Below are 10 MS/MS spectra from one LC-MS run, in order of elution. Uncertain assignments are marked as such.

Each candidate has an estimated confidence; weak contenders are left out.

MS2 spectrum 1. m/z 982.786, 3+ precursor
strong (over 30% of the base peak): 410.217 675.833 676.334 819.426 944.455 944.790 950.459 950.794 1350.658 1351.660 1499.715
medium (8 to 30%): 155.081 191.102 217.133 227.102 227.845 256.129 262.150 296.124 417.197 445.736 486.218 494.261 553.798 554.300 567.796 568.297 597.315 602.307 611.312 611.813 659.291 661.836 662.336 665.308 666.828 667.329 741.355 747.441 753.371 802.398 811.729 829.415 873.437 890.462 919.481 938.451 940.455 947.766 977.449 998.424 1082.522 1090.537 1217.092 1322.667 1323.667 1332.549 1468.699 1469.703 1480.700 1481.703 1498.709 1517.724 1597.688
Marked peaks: 191.102 y(2)+, 417.197 y(4)+, 819.426 b(5)+, 410.217 b(5)++, 890.462 b(6)+, 445.736 b(6)++, 494.261 b(7)++, 567.796 b(8)++, 611.312 b(9)++, 1350.658 b(10)+, 675.833 b(10)++, 486.218 y(5)-H3PO4+, 1498.709 y(15)-H3PO4+, 802.398 b(5)-NH3+, 873.437 b(6)-NH3+, 602.307 b(9)-H2O++, 666.828 b(10)-H2O++, 1322.667 a(10)+, 256.129 int PGT, 568.297 b(8)++ 13C, 611.813 b(9)++ 13C, 667.329 b(10)-H2O++ 13C, 676.334 b(10)++ 13C, 1323.667 a(10)+ 13C, 1351.660 b(10)+ 13C, 1499.715 y(15)-H3PO4+ 13C
Possible peptides:
* (tmtpro)-RGEGDAPFSEPGTTSTQRPSS(ph)PETA (70%)
* (tmtpro)-RGEGDAPFSEPGTTSTQRPS(ph)SPETA (5%)
* (tmtpro)-RGEGDAPFSEPGTTS(ph)TQRPSSPETA (5%)
Positional isomers that this scan does not fully resolve.
Neutral mass: 2945.336 Da

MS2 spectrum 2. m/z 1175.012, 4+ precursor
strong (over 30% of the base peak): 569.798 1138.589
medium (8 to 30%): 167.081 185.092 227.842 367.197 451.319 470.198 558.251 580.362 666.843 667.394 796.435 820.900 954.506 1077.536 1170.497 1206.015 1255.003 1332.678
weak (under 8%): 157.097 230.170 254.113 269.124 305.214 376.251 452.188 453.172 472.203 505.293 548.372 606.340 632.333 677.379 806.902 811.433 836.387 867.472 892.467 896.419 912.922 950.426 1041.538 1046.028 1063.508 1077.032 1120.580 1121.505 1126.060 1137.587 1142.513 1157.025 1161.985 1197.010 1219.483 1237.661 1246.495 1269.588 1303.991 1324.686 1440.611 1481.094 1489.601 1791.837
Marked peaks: 451.319 y(1)+, 580.362 y(2)+, 667.394 y(3)+, 796.435 y(4)+, 867.472 y(5)+, 954.506 y(6)+, 1041.538 y(7)+, 1138.589 y(8)+, 569.798 y(8)++, 1237.661 y(9)+, 1324.686 y(10)+, 811.433 y(13)++, 1046.028 y(18)++, 376.251 b(1)+, 505.293 b(2)+, 606.340 b(3)+, 677.379 b(4)+, 892.467 b(6)+, 632.333 b(9)++, 820.900 b(12)++, 1303.991 b(20)++, 1120.580 y(8)-H2O+, 1332.678 b(10)-H3PO4+, 666.843 b(10)-H3PO4++, 912.922 b(14)-H3PO4++, 1219.483 b(19)-H3PO4++, 1255.003 b(20)-H3PO4++, 1489.601 b(25)-H3PO4++, 1170.497 parent-H2O++++, 157.097 int PS-CO, 167.081 int PS-H2O, 185.092 int PS, 269.124 int PGN, 470.198 int PGNSN, 472.203 int PSSAE, 305.214 whole tag
Possible peptides:
* (tmtpro)-AETASQSQRS(ph)PIS(ph)DNS(ph)GC(cam)DAPGNSNPSLSVPSSAESEK(tmtpro) (95%)
Molecular formula: C168[13C]14H299N50[15N]4O82P3S; Monoisotopic mass: 4696.0171 Da; Share of listed intensity explained: 70%; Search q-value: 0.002; Organism: Homo sapiens; Neutral mass: 4696.019 Da

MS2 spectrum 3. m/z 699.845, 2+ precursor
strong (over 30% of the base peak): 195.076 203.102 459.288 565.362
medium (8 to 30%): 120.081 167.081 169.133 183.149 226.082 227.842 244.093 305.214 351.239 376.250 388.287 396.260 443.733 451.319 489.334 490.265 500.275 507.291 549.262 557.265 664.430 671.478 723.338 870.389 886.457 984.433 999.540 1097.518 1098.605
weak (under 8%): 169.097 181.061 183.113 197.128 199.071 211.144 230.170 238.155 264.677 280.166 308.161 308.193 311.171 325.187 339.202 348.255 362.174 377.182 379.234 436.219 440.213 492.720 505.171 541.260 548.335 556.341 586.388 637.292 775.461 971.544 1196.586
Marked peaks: 203.102 y(2)+, 376.250 b(1)+, 557.265 b(2)+, 870.389 b(5)+, 984.433 b(6)+, 1097.518 b(7)+, 1196.586 b(8)+, 459.288 b(2)-H3PO4+, 556.341 b(3)-H3PO4+, 723.338 b(4)-H2O+, 886.457 b(6)-H3PO4+, 999.540 b(7)-H3PO4+, 1098.605 b(8)-H3PO4+, 348.255 a(1)+, 541.260 int PSENL, 305.214 whole tag
Possible peptides:
* (tmtpro)-AT(ph)PSENLVPS (99%)
Molecular formula: C51[13C]7H97N12[15N]2O23P; Monoisotopic mass: 1397.6764 Da; Share of listed intensity explained: 38%; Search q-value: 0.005; Organism: Homo sapiens; Neutral mass: 1397.675 Da; Cleavage: one end was not made by the enzyme

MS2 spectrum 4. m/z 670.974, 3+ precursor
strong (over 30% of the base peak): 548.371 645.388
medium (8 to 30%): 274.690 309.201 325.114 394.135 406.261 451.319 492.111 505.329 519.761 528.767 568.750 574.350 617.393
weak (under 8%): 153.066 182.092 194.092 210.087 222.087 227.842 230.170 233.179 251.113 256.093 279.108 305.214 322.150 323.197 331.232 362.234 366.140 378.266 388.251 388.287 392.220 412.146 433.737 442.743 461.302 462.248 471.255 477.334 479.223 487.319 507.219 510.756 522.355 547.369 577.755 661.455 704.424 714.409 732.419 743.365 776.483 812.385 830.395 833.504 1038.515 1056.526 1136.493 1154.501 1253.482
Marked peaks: 451.319 y(1)+, 548.371 y(2)+, 274.690 y(2)++, 661.455 y(3)+, 331.232 y(3)++, 776.483 y(4)+, 833.504 y(5)+, 406.261 b(1)+, 505.329 b(2)+, 743.365 b(4)+, 830.395 b(5)+, 487.319 b(2)-H2O+, 574.350 b(3)-H3PO4+, 645.388 b(4)-H3PO4+, 732.419 b(5)-H3PO4+, 812.385 b(5)-H2O+, 378.266 a(1)+, 477.334 a(2)+, 305.214 whole tag
Possible peptides:
* (tmtpro)-TVS(ph)ASS(ph)T(ph)GDLPK(tmtpro) (95%)
Molecular formula: C64[13C]14H136N15[15N]4O35P3; Monoisotopic mass: 2009.9010 Da; Share of listed intensity explained: 55%; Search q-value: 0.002; Organism: Homo sapiens; Neutral mass: 2009.900 Da

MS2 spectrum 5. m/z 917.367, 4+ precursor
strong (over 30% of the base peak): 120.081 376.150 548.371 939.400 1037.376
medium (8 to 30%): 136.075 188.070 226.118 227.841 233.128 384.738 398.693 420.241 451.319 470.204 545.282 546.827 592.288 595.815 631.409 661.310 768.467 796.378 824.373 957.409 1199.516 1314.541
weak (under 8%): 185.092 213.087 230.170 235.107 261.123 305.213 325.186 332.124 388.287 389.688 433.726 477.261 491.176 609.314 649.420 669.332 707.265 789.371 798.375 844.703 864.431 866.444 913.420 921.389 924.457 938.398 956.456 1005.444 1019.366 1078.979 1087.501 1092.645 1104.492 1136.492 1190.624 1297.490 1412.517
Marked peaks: 451.319 y(1)+, 548.371 y(2)+, 866.444 y(4)+, 433.726 y(4)++, 1190.624 y(7)+, 595.815 y(7)++, 669.332 y(8)++, 798.375 y(10)++, 913.420 y(12)++, 420.241 b(1)+, 477.261 b(2)+, 592.288 b(3)+, 1037.376 b(6)+, 1297.490 b(8)+, 1412.517 b(9)+, 631.409 y(3)-H3PO4+, 768.467 y(4)-H3PO4+, 384.738 y(4)-H3PO4++, 1092.645 y(7)-H3PO4+, 546.827 y(7)-H3PO4++, 789.371 y(10)-H2O++, 864.431 y(12)-H3PO4++, 1005.444 y(14)-H3PO4++, 1078.979 y(15)-H3PO4++, 1136.492 y(16)-H3PO4++, 661.310 b(4)-H3PO4+, 824.373 b(5)-H3PO4+, 939.400 b(6)-H3PO4+, 1019.366 b(6)-H2O+, 1199.516 b(8)-H3PO4+, 1314.541 b(9)-H3PO4+, 185.092 int DP-CO, 213.087 int DP, 226.118 int PQ, 233.128 int PY-CO, 261.123 int PY, 325.186 int PQV, 376.150 int YDP, 491.176 int DPYD, 120.081 Imm-F, 136.075 Imm-Y, 305.213 whole tag
Possible peptides:
* (tmtpro)-DGDS(ph)YDPYDFS(ph)DTEEEM(ox)PQVHT(ph)PK(tmtpro) (98%)
Molecular formula: C136[13C]14H221N30[15N]4O64P3S; Monoisotopic mass: 3665.4369 Da; Share of listed intensity explained: 81%; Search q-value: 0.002; Organism: Homo sapiens; Neutral mass: 3665.439 Da

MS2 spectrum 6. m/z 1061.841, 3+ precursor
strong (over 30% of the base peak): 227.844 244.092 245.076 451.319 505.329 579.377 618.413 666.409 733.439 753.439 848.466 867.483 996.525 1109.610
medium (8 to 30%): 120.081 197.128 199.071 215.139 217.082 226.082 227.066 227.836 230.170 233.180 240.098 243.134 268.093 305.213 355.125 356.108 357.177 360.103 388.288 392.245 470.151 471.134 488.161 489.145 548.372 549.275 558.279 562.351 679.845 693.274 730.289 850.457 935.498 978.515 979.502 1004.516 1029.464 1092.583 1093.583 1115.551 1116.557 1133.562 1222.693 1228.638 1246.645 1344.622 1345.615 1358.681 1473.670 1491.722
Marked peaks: 451.319 y(1)+, 579.377 y(2)+, 666.409 y(3)+, 753.439 y(4)+, 867.483 y(5)+, 996.525 y(6)+, 1109.610 y(7)+, 1222.693 y(8)+, 392.245 b(1)+, 505.329 b(2)+, 618.413 b(3)+, 733.439 b(4)+, 848.466 b(5)+, 1344.622 b(9)+, 1473.670 b(10)+, 562.351 y(2)-NH3+, 850.457 y(5)-NH3+, 978.515 y(6)-H2O+, 979.502 y(6)-NH3+, 1092.583 y(7)-NH3+, 1004.516 b(7)-H3PO4+, 1133.562 b(8)-H3PO4+, 1246.645 b(9)-H3PO4+, 199.071 int SE-H2O, 215.139 int EI-CO, 217.082 int SE, 227.066 int ED-H2O, 243.134 int EI, 244.092 int DQ, 245.076 int ED, 357.177 int DQI, 360.103 int DED, 488.161 int DEDQ, 489.145 int EDED, 305.213 whole tag, 1093.583 y(7)-NH3+ 13C, 1345.615 b(9)+ 13C
Possible peptides:
* (tmtpro)-SLIDN(deam)S(ph)SEIEDEDQILENSSQK(tmtpro) via the M+1 peak (90%)
Molecular formula: C117[13C]14H215N28[15N]4O56P; Monoisotopic mass: 3181.5048 Da; Share of listed intensity explained: 70%; Organism: Homo sapiens; Neutral mass: 3182.501 Da (M+1 peak)

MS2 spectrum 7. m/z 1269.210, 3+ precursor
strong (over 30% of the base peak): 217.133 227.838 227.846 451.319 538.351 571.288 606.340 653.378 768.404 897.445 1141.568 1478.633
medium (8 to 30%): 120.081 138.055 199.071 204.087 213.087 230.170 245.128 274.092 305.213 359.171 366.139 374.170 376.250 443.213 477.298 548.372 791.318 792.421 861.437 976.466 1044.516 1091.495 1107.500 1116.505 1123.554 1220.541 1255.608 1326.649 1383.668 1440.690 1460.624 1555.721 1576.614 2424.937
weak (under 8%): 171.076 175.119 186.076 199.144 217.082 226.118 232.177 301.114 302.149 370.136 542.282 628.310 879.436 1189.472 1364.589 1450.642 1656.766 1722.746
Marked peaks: 451.319 y(1)+, 538.351 y(2)+, 653.378 y(3)+, 768.404 y(4)+, 897.445 y(5)+, 1044.516 y(6)+, 1141.568 y(7)+, 571.288 y(7)++, 1255.608 y(8)+, 628.310 y(8)++, 1326.649 y(9)+, 1383.668 y(10)+, 1440.690 y(11)+, 376.250 b(1)+, 477.298 b(2)+, 606.340 b(3)+, 792.421 b(4)+, 1189.472 b(7)+, 1576.614 b(11)+, 879.436 y(5)-H2O+, 1123.554 y(7)-H2O+, 861.437 b(5)-H3PO4+, 976.466 b(6)-H3PO4+, 1091.495 b(7)-H3PO4+, 1220.541 b(8)-H3PO4+, 1364.589 b(10)-H3PO4+, 1478.633 b(11)-H3PO4+, 1722.746 b(13)-H3PO4+, 199.071 int ES-H2O, 217.082 int ES, 217.133 int PF-CO, 245.128 int PF, 302.149 int PFG, 359.171 int NPF, 374.170 int PFE, 120.081 Imm-F, 305.213 whole tag
Possible peptides:
* (tmtpro)-ATEWS(ph)DDESGNPFGGSETNGGANPFEDDSK(tmtpro) (99%)
Molecular formula: C145[13C]14H232N37[15N]4O65P; Monoisotopic mass: 3804.6198 Da; Share of listed intensity explained: 70%; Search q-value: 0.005; Organism: Homo sapiens; Neutral mass: 3804.608 Da; Cleavage: one end was not made by the enzyme

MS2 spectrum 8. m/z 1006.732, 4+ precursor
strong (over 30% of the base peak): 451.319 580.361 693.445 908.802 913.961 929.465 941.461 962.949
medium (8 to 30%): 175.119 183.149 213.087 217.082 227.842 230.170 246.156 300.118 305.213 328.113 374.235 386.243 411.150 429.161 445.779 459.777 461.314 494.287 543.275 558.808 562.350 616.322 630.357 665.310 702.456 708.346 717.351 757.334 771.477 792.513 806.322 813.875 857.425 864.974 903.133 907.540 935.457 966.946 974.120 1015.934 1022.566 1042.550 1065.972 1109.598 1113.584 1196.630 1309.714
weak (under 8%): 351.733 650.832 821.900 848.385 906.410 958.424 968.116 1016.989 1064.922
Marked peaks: 175.119 y(1)+, 246.156 y(2)+, 630.357 y(6)+, 929.465 y(9)+, 1042.550 y(10)+, 1113.584 y(11)+, 906.410 b(11)++, 962.949 b(12)++, 935.457 y(18)-NH3++, 821.900 b(10)-H3PO4++, 857.425 b(11)-H3PO4++, 913.961 b(12)-H3PO4++, 300.118 int PSD, 328.113 int PDD, 429.161 int PDDT, 305.213 whole tag
Possible peptides:
* (tmtpro)-S(ph)PGK(tmtpro)AEAES(ph)DALPDDTVIESEALPSDIAAEAR via the M+1 peak (90%)
Molecular formula: C152[13C]14H272N38[15N]4O68P2; Monoisotopic mass: 4021.8943 Da; Share of listed intensity explained: 29%; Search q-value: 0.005; Organism: Homo sapiens; Neutral mass: 4022.899 Da (M+1 peak)

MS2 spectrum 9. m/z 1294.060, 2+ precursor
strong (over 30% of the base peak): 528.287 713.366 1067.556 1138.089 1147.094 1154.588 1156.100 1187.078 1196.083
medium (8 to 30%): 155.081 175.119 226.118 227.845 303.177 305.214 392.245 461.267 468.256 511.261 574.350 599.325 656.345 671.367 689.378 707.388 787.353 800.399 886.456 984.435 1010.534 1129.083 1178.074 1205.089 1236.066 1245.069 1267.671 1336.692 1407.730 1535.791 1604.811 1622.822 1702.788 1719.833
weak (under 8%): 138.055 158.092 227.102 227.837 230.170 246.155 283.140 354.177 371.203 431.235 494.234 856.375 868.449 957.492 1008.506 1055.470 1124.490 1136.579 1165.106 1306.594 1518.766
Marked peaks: 175.119 y(1)+, 246.155 y(2)+, 303.177 y(3)+, 431.235 y(5)+, 528.287 y(6)+, 599.325 y(7)+, 656.345 y(8)+, 713.366 y(9)+, 800.399 y(10)+, 1010.534 y(12)+, 1067.556 y(13)+, 1154.588 y(14)+, 1267.671 y(15)+, 392.245 b(1)+, 787.353 b(4)+, 158.092 y(1)-NH3+, 511.261 y(6)-NH3+, 1136.579 y(14)-H2O+, 1336.692 y(16)-H3PO4+, 1407.730 y(17)-H3PO4+, 1535.791 y(18)-H3PO4+, 1702.788 y(19)-H3PO4+, 461.267 b(2)-H3PO4+, 574.350 b(3)-H3PO4+, 689.378 b(4)-H3PO4+, 856.375 b(5)-H3PO4+, 984.435 b(6)-H3PO4+, 1055.470 b(7)-H3PO4+, 1245.069 parent-H3PO4++, 155.081 int GP, 226.118 int GAP, 283.140 int GGAP, 354.177 int PGAGA, 305.214 whole tag
Possible peptides:
* (tmtpro)-SS(ph)IDS(ph)QAS(ph)LSGPLSGGAPGAGAR (95%)
Molecular formula: C91[13C]7H167N28[15N]2O45P3; Monoisotopic mass: 2586.1090 Da; Share of listed intensity explained: 51%; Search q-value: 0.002; Organism: Homo sapiens; Neutral mass: 2586.105 Da

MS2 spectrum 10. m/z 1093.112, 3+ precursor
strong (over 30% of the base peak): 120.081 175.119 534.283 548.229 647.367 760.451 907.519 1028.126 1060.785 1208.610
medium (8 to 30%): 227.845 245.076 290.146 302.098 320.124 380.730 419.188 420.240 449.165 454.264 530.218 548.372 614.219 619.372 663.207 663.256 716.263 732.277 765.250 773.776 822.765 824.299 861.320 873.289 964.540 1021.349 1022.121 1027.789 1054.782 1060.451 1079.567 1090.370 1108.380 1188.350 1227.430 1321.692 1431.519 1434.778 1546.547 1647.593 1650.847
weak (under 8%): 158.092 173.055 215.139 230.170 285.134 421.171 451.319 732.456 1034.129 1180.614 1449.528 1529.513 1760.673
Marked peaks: 175.119 y(1)+, 290.146 y(2)+, 419.188 y(3)+, 548.229 y(4)+, 663.256 y(5)+, 420.240 b(1)+, 534.283 b(2)+, 647.367 b(3)+, 760.451 b(4)+, 907.519 b(5)+, 964.540 b(6)+, 1079.567 b(7)+, 1208.610 b(8)+, 1321.692 b(9)+, 1434.778 b(10)+, 1650.847 b(12)+, 158.092 y(1)-NH3+, 530.218 y(4)-H2O+, 732.277 y(6)-H3PO4+, 861.320 y(7)-H3PO4+, 1021.349 y(8)-H3PO4+, 1188.350 y(9)-H3PO4+, 663.207 y(10)-H3PO4++, 765.250 y(12)-H3PO4++, 822.765 y(13)-H3PO4++, 873.289 y(14)-H3PO4++, 619.372 a(3)+, 732.456 a(4)+, 1180.614 a(8)+, 1060.451 parent-H3PO4+++, 173.055 int GD, 215.139 int IT, 245.076 int DE, 285.134 int FH, 302.098 int GDE, 320.124 int FGD, 421.171 int TN(deam)GF, 449.165 int FGDE, 120.081 Imm-F, 1060.785 parent-H3PO4+++ 13C
Possible peptides:
* (tmtpro)-DNLLFGDEIITN(deam)GFHS(ph)C(cam)ES(ph)DEEDR (90%)
Molecular formula: C125[13C]7H200N32[15N]2O57P2S; Monoisotopic mass: 3276.3168 Da; Share of listed intensity explained: 74%; Organism: Homo sapiens; Neutral mass: 3276.314 Da

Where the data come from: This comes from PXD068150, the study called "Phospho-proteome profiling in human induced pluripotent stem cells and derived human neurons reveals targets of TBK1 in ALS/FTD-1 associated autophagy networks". The sample was sourced from Homo sapiens. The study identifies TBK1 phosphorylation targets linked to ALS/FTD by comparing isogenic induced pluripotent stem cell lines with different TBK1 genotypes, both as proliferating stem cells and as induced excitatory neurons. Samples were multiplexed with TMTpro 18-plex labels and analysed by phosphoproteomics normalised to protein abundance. The sample: method: TMTpro 18-plex, Orbitrap HCD MS2. Peptides were generated by digestion with trypsin. Tandem mass spectra were obtained by HCD.